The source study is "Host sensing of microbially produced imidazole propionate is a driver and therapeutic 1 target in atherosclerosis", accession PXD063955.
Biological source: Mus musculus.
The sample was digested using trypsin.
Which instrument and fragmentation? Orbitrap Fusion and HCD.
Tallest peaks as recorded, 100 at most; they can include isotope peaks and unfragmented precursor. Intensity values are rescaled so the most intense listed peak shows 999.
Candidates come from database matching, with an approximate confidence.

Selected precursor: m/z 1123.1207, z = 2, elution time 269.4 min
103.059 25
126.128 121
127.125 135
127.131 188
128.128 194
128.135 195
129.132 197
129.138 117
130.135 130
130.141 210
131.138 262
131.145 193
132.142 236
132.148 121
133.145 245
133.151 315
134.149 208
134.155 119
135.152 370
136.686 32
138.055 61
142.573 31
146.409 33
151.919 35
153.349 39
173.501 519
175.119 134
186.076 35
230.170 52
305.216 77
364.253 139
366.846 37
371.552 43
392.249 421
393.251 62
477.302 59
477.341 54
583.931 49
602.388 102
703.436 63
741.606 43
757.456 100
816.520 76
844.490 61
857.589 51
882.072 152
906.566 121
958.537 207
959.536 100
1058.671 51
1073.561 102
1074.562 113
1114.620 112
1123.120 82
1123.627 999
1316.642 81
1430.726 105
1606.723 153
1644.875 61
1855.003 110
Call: [TMTpro]-SPLTILQDDNSPGTLTLR - 0.99
Error: -0.8 ppm | Intensity explained: 65% | Bond coverage: 10 of 17 | From protein: Cell division cycle-associated protein 3 (Cdca3, Q99M54) | Organism: Mus musculus
Ion assignments:
392.249: b1
135.152: reporter
133.151: reporter
131.138: reporter
133.145: reporter
132.142: reporter
130.141: reporter
134.149: reporter
958.537: y9
129.132: reporter
128.135: reporter
128.128: reporter
131.145: reporter
127.131: reporter
364.253: a1
127.125: reporter
175.119: y1
130.135: reporter
132.148: reporter
126.128: reporter
134.155: reporter
129.138: reporter
1074.562: y10 isotope
1114.620: precursor-NH3 2+
602.388: b3
1073.561: y10
757.456: y7
959.536: y9 isotope
1123.120: precursor 2+
1316.642: y12
305.216: whole tag
816.520: b5
703.436: b4
393.251: b1 isotope
844.490: y8